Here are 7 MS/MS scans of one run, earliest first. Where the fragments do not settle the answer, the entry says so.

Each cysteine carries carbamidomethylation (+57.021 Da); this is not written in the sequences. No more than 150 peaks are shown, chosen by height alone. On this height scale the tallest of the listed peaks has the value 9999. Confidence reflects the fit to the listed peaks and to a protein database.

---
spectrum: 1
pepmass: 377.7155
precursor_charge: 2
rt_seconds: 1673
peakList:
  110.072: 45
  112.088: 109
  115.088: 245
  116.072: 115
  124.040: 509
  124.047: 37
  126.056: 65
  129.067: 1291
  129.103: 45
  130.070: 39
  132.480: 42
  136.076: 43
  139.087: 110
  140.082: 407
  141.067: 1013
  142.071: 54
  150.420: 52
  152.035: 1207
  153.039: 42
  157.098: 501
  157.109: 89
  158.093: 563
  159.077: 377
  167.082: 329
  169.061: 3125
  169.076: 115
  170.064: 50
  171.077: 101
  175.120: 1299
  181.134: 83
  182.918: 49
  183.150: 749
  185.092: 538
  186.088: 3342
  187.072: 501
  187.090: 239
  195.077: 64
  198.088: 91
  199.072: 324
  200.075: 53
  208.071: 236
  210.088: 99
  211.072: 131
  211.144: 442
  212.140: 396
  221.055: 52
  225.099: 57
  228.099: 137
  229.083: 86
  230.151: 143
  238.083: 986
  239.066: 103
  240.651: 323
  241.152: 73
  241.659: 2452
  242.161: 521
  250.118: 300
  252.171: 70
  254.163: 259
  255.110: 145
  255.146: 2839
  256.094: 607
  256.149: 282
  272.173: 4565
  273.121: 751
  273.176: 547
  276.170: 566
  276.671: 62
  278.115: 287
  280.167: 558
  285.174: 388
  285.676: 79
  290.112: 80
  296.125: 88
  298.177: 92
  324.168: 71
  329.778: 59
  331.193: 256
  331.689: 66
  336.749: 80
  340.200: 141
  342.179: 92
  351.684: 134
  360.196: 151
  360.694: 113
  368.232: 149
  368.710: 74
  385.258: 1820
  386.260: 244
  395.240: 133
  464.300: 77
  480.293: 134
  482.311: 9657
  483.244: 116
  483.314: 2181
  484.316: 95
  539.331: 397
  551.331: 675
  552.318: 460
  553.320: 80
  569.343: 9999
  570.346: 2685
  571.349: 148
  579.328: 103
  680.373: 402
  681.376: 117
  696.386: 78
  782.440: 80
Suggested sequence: GQSPLPR (confidence 99%)
Formula: C32H55N11O10
Protein's organism: Homo sapiens
Annotation: 112.088 [Imm-R-NH3] | 157.098 [int(SP-CO)] | 157.109 [y1-H2O] | 158.093 [a2] | 167.082 [int(SP-H2O)] | 169.061 [b2-NH3] | 170.064 [b2-NH3 iso1] | 175.120 [y1] | 183.150 [int(PL-CO)] | 185.092 [int(SP)] | 186.088 [b2] | 187.090 [b2 iso1] | 211.144 [int(PL)] | 241.659 [y4(2+)] | 242.161 [y4(2+) iso1] | 254.163 [y2-H2O] | 255.110 [b3-H2O] | 255.146 [y2-NH3] | 256.094 [b3-NH3] | 256.149 [y2-NH3 iso1] | 272.173 [y2] | 273.121 [b3] | 273.176 [y2 iso1] | 276.170 [y5-H2O(2+)] | 276.671 [y5-H2O(2+) iso1] | 280.167 [int(SPL-H2O)] | 285.174 [y5(2+)] | 285.676 [y5(2+) iso1] | 298.177 [int(SPL)] | 340.200 [y6-H2O(2+)] | 368.232 [y3-NH3] | 368.710 [prec-H2O(2+)] | 385.258 [y3] | 386.260 [y3 iso1] | 464.300 [y4-H2O] | 482.311 [y4] | 483.314 [y4 iso1] | 484.316 [y4 iso2] | 551.331 [y5-H2O] | 552.318 [y5-NH3] | 553.320 [y5-NH3 iso1] | 569.343 [y5] | 570.346 [y5 iso1] | 571.349 [y5 iso2] | 680.373 [y6-NH3] | 681.376 [y6-NH3 iso1]

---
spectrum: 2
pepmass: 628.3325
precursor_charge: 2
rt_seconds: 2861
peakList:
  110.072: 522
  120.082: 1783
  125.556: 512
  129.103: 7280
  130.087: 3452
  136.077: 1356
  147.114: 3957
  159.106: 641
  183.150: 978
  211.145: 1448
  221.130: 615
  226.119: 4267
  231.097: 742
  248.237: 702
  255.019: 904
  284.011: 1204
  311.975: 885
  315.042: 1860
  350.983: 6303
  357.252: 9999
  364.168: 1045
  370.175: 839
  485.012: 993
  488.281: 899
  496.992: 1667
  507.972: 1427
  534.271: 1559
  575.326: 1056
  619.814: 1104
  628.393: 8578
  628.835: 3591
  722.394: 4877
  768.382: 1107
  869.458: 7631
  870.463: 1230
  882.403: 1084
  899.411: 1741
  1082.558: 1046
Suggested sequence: SGNKFFSMPLK (confidence 99%)
Formula: C58H90N14O15S
Protein's organism: Homo sapiens
Annotation: 120.082 [Imm-F] | 129.103 [y1-H2O] | 130.087 [y1-NH3] | 147.114 [y1] | 183.150 [int(PL-CO)] | 211.145 [int(PL)] | 357.252 [y3] | 370.175 [b4-NH3] | 534.271 [b5] | 575.326 [y5] | 619.814 [prec-NH3(2+)] | 722.394 [y6] | 869.458 [y7] | 870.463 [y7 iso1] | 899.411 [b8]

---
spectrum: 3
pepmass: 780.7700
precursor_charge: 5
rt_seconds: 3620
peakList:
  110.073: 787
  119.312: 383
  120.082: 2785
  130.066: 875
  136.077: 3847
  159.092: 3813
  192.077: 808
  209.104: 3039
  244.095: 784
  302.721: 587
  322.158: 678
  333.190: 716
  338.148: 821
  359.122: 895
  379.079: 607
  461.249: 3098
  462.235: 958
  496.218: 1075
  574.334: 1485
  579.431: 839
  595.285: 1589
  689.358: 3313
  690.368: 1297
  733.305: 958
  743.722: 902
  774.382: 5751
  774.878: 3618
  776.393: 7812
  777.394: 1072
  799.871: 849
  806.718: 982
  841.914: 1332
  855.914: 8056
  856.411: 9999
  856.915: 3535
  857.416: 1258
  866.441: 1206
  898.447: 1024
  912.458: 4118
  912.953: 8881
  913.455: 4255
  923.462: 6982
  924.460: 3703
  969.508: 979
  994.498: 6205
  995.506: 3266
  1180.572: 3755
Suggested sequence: AHESAVTGLSLHATGDYLLSSSDDQ[+0.9840]YWAFSDIQTGR (confidence 70%); else AHESAVTGLSLHATGDYLLSSSDDQYWAFSDIQTGR isolated at M+1 (confidence 15%)
Deamidation and a 13C precursor both add about 1 Da.
Protein's organism: Homo sapiens
Annotation for the first candidate: 110.073 [Imm-H] | 120.082 [Imm-F] | 136.077 [Imm-Y] | 159.092 [Imm-W] | 209.104 [b2] | 333.190 [y3] | 338.148 [b3] | 461.249 [y4] | 462.235 [y8(2+)] | 496.218 [b5] | 574.334 [y5] | 595.285 [b6] | 689.358 [y6] | 774.382 [b16(2+)] | 774.878 [b16(2+) iso1] | 776.393 [y7] | 777.394 [y7 iso1] | 855.914 [b17(2+)] | 856.411 [b17(2+) iso1] | 856.915 [b17(2+) iso2] | 857.416 [b17(2+) iso3] | 866.441 [b9] | 912.458 [b18(2+)] | 912.953 [b18(2+) iso1] | 913.455 [b18(2+) iso2] | 923.462 [y8] | 924.460 [y8 iso1] | 994.498 [y9] | 995.506 [y9 iso1] | 1180.572 [y10]

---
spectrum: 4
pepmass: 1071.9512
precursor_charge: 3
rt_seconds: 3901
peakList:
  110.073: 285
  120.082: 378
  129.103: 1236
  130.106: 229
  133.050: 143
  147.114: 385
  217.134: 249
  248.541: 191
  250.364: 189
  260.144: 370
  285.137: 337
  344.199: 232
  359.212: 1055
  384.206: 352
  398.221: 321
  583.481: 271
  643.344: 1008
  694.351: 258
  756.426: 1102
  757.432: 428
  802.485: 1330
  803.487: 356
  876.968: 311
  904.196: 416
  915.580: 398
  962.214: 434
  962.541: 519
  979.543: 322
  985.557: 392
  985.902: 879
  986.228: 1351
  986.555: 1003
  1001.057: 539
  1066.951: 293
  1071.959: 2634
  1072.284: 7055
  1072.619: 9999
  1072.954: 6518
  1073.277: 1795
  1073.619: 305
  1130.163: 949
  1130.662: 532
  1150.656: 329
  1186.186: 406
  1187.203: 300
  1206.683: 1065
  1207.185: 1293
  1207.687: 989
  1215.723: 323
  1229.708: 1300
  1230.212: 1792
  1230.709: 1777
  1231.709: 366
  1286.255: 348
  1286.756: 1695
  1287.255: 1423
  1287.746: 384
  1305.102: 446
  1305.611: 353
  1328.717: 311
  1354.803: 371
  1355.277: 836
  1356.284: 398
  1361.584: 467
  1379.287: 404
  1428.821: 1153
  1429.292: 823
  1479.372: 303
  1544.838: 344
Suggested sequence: MKVFHLSLSQSVVLRHHWILPFVQALK (confidence 90%)
Formula: C153H241N41O33S
Protein's organism: Homo sapiens
Annotation: 110.073 [Imm-H] | 120.082 [Imm-F] | 129.103 [y1-H2O] | 130.106 [y1-H2O iso1] | 147.114 [y1] | 260.144 [b2] | 344.199 [int(PFV)] | 359.212 [b3] | 384.206 [int(VFH)] | 398.221 [int(FHL)] | 643.344 [b5] | 756.426 [b6] | 757.432 [b6 iso1] | 802.485 [y7] | 803.487 [y7 iso1] | 915.580 [y8] | 1186.186 [y20(2+)] | 1206.683 [b20(2+)] | 1207.185 [b20(2+) iso1] | 1207.687 [b20(2+) iso2] | 1229.708 [y21(2+)] | 1230.212 [y21(2+) iso1] | 1230.709 [y21(2+) iso2] | 1286.255 [y22(2+)] | 1354.803 [y23(2+)]

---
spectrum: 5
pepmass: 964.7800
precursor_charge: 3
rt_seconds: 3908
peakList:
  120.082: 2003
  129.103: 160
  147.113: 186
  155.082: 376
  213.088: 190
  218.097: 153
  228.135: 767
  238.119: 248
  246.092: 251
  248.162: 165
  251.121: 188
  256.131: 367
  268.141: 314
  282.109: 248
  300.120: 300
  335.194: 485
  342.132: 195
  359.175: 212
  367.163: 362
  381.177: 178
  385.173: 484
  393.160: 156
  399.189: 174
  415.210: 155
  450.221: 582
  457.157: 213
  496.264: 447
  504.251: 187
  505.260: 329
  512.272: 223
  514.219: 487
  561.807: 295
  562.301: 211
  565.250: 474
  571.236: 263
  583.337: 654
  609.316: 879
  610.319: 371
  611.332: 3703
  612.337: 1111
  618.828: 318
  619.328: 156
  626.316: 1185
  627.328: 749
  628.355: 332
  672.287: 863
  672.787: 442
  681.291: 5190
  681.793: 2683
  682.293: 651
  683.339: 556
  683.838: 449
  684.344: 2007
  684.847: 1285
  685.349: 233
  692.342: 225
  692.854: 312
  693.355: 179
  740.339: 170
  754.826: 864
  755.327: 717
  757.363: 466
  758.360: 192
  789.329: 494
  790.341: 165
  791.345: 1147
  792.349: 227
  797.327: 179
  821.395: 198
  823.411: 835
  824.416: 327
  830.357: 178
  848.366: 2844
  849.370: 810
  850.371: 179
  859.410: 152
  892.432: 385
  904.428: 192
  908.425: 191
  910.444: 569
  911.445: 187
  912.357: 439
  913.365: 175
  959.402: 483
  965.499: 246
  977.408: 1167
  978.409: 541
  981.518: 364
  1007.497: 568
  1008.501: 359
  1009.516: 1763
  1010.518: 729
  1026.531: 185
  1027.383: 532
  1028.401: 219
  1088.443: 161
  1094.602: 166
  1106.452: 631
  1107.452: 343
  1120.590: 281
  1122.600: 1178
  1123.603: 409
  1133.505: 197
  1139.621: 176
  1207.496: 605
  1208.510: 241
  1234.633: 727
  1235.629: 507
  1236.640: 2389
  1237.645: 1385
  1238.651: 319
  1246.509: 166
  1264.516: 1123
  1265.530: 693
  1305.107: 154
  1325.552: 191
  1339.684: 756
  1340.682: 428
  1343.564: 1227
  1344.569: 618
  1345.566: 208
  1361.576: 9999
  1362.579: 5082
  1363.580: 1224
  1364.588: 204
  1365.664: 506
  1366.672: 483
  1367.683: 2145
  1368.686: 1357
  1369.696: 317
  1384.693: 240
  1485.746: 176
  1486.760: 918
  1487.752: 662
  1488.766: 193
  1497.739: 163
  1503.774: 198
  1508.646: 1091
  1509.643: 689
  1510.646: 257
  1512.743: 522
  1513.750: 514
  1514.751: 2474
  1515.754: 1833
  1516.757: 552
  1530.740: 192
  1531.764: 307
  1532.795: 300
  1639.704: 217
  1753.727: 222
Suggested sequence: QRFPVPDSVLNMFPGTEEGPEDDSTK (confidence 90%)
Formula: C125H190N32O45S
Protein's organism: Homo sapiens
Annotation: 120.082 [Imm-F] | 129.103 [y1-H2O] | 147.113 [y1] | 155.082 [int(PG)] | 213.088 [int(PD)] | 218.097 [int(NM-CO)] | 228.135 [int(LN)] | 238.119 [int(PGT-H2O)] | 246.092 [int(NM)] | 248.162 [y2] | 256.131 [int(PGT)] | 268.141 [b2-NH3] | 282.109 [int(PDS-H2O)] | 300.120 [int(PDS)] | 335.194 [y3] | 342.132 [int(PED)] | 359.175 [int(LNM)] | 385.173 [int(PGTE)] | 393.160 [int(NMF)] | 399.189 [int(VPDS)] | 415.210 [b3-NH3] | 450.221 [y4] | 457.157 [int(PEDD)] | 505.260 [b9-NH3(2+)] | 512.272 [b4-NH3] | 514.219 [int(PGTEE)] | 561.807 [b10-NH3(2+)] | 565.250 [y5] | 571.236 [int(PGTEEG)] | 611.332 [b5-NH3] | 612.337 [b5-NH3 iso1] | 618.828 [b11-NH3(2+)] | 619.328 [b11-NH3(2+) iso1] | 626.316 [int(PDSVLN)] | 627.328 [b11(2+)] | 628.355 [b5] | 672.287 [y13-H2O(2+)] | 672.787 [y13-H2O(2+) iso1] | 681.291 [y13(2+)] | 681.793 [y13(2+) iso1] | 682.293 [y13(2+) iso2] | 684.344 [b12-NH3(2+)] | 684.847 [b12-NH3(2+) iso1] | 685.349 [b12-NH3(2+) iso2] | 692.854 [b12(2+)] | 693.355 [b12(2+) iso1] | 754.826 [y14(2+)] | 755.327 [y14(2+) iso1] | 791.345 [y7] | 792.349 [y7 iso1] | 823.411 [b7-NH3] | 824.416 [b7-NH3 iso1] | 830.357 [y8-H2O] | 848.366 [y8] | 849.370 [y8 iso1] | 850.371 [y8 iso2] | 910.444 [b8-NH3] | 911.445 [b8-NH3 iso1] | 959.402 [y9-H2O] | 977.408 [y9] | 978.409 [y9 iso1] | 1009.516 [b9-NH3] | 1010.518 [b9-NH3 iso1] | 1026.531 [b9] | 1088.443 [y10-H2O] | 1106.452 [y10] | 1107.452 [y10 iso1] | 1122.600 [b10-NH3] | 1123.603 [b10-NH3 iso1] | 1139.621 [b10] | 1207.496 [y11] | 1208.510 [y11 iso1] | 1236.640 [b11-NH3] | 1237.645 [b11-NH3 iso1] | 1238.651 [b11-NH3 iso2] | 1246.509 [y12-H2O] | 1264.516 [y12] | 1265.530 [y12 iso1] | 1343.564 [y13-H2O] | 1344.569 [y13-H2O iso1] | 1345.566 [y13-H2O iso2] | 1361.576 [y13] | 1362.579 [y13 iso1] | 1363.580 [y13 iso2] | 1364.588 [y13 iso3] | 1367.683 [b12-NH3] | 1368.686 [b12-NH3 iso1] | 1369.696 [b12-NH3 iso2] | 1384.693 [b12] | 1503.774 [a13] | 1508.646 [y14] | 1509.643 [y14 iso1] | 1510.646 [y14 iso2] | 1514.751 [b13-NH3] | 1515.754 [b13-NH3 iso1] | 1516.757 [b13-NH3 iso2] | 1531.764 [b13] | 1639.704 [y15] | 1753.727 [y16]

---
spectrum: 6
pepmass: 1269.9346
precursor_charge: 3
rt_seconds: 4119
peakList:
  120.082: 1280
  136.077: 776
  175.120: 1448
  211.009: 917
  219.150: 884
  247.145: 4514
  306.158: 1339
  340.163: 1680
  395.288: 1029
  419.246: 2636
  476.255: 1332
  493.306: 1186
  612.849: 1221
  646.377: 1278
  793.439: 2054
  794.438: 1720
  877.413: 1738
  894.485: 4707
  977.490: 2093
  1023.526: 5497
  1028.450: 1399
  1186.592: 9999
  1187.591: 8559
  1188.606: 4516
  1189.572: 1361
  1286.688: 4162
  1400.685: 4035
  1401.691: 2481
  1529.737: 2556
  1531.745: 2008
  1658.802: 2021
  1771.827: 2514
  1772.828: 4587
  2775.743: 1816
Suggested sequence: VFLDPNQYQQDMTNTIQNGAEDVYETFNIIMR (confidence 90%)
Formula: C166H251N43O56S2
Protein's organism: Homo sapiens
Annotation: 120.082 [Imm-F] | 136.077 [Imm-Y] | 175.120 [y1] | 219.150 [a2] | 247.145 [b2] | 306.158 [y2] | 340.163 [int(PNQ)] | 419.246 [y3] | 646.377 [y5] | 793.439 [y6] | 794.438 [y6 iso1] | 877.413 [y15-H2O(2+)] | 894.485 [y7] | 977.490 [b8] | 1023.526 [y8] | 1186.592 [y9] | 1187.591 [y9 iso1] | 1400.685 [y11] | 1401.691 [y11 iso1] | 1529.737 [y12] | 1771.827 [y15] | 1772.828 [y30-NH3(2+)]

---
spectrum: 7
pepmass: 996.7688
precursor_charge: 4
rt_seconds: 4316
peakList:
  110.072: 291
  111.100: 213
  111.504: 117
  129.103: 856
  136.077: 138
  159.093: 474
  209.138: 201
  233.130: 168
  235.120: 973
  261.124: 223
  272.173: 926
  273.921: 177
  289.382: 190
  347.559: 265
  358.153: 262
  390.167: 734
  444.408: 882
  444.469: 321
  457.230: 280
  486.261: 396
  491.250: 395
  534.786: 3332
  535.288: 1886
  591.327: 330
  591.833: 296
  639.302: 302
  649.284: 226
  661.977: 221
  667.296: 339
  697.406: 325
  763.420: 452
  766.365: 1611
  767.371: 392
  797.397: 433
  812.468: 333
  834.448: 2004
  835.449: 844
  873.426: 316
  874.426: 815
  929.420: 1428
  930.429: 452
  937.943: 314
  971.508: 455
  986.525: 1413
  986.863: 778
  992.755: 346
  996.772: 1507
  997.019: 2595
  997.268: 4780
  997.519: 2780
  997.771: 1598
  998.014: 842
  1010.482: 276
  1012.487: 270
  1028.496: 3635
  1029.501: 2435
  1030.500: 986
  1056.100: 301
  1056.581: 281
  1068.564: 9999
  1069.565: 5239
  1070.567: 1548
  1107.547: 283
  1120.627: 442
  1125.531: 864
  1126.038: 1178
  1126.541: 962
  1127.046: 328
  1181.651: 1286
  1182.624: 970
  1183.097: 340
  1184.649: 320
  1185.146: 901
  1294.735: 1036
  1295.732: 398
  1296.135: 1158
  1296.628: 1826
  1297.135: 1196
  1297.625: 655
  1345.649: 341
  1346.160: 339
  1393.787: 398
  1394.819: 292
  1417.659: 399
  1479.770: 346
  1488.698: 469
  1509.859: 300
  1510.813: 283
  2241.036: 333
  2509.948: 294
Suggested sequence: GNWATHVYVPYEAKEEFLDLLDVLLPHAQTYVPR (confidence 99%)
Formula: C187H275N45O52
Protein's organism: Homo sapiens
Annotation: 110.072 [Imm-H] | 136.077 [Imm-Y] | 159.093 [Imm-W] | 233.130 [int(PY-CO)] | 235.120 [int(PH)] | 261.124 [int(PY)] | 272.173 [y2] | 358.153 [b3] | 390.167 [int(PYE)] | 457.230 [int(DLLD)] | 486.261 [y8(2+)] | 534.786 [y9(2+)] | 535.288 [y9(2+) iso1] | 591.327 [y10(2+)] | 591.833 [y10(2+) iso1] | 639.302 [a6] | 649.284 [b6-H2O] | 667.296 [b6] | 697.406 [y12(2+)] | 763.420 [y6] | 766.365 [b7] | 767.371 [b7 iso1] | 834.448 [y7] | 835.449 [y7 iso1] | 873.426 [b15(2+)] | 929.420 [b8] | 930.429 [b8 iso1] | 937.943 [b16(2+)] | 971.508 [y8] | 996.772 [prec(4+)] | 997.019 [prec(4+) iso1] | 997.268 [prec(4+) iso2] | 997.519 [prec(4+) iso3] | 1010.482 [b9-H2O] | 1028.496 [b9] | 1029.501 [b9 iso1] | 1030.500 [b9 iso2] | 1068.564 [y9] | 1069.565 [y9 iso1] | 1070.567 [y9 iso2] | 1107.547 [b10-H2O] | 1181.651 [y10] | 1184.649 [y20(2+)] | 1294.735 [y11] | 1295.732 [y11 iso1] | 1296.135 [b22(2+)] | 1296.628 [b22(2+) iso1] | 1297.135 [b22(2+) iso2] | 1297.625 [b22(2+) iso3] | 1345.649 [b23(2+)] | 1346.160 [b23(2+) iso1] | 1393.787 [y12] | 1417.659 [b12] | 1488.698 [b13]

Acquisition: Sample: Homo sapiens. The protease used was trypsin. Spectra were acquired by HCD fragmentation.